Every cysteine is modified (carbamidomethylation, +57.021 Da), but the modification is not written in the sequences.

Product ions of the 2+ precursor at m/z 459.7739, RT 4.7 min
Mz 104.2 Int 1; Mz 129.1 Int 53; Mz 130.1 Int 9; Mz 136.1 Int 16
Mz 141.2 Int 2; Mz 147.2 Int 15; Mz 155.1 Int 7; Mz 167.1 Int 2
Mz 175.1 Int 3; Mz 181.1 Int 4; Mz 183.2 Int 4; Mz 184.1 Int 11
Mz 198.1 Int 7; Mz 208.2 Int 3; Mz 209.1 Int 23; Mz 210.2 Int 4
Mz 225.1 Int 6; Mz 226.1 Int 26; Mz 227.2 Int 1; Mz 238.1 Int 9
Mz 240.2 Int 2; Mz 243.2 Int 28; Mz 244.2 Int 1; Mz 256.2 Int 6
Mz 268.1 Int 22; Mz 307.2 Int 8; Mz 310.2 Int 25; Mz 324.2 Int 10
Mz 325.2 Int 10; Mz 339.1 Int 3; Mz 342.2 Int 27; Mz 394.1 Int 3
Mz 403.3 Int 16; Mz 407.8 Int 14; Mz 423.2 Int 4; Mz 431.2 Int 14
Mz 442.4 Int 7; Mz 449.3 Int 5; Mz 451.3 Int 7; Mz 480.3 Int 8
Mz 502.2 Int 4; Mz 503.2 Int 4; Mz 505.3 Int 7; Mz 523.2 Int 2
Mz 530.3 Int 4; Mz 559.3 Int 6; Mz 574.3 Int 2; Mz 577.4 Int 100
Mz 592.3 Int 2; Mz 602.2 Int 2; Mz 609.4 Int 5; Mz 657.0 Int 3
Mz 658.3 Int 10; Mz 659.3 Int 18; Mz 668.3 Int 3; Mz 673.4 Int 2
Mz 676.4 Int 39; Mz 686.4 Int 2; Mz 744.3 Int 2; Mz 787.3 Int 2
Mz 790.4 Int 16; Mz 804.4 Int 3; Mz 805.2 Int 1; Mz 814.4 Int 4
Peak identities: y1 +K (147.2); y2 +Y (310.2); y3 +L (423.2); y4 +G (480.3); y5 +P (577.4); y6 +V (676.4); b2 +NK (243.2); b3 +V (342.2); b6 +PGL (609.4); y1-H2O (129.1); y5-H2O (559.3); y6-NH3 (659.3); b2-H2O (225.1); b2-NH3 (226.1); b3-H2O (324.2); b3-NH3 (325.2); b6-NH3 (592.3); imm. Y (136.1)
What it could be:
* NKVPGLYK (0.99)
Mods: none
Calculated mass: 917.5335 Da
Error: -0.2 ppm
Bonds covered: 6 of 7
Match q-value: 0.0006
Neutral mass: 917.533 Da
Order not fixed by the main ion series: N1-K2

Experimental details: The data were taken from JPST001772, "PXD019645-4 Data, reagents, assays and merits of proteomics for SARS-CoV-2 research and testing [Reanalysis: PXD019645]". Digestion was done with trypsin. The spectra were recorded on Orbitrap Fusion Lumos. Low-resolution MS/MS; allow 0.5 m/z on fragment masses.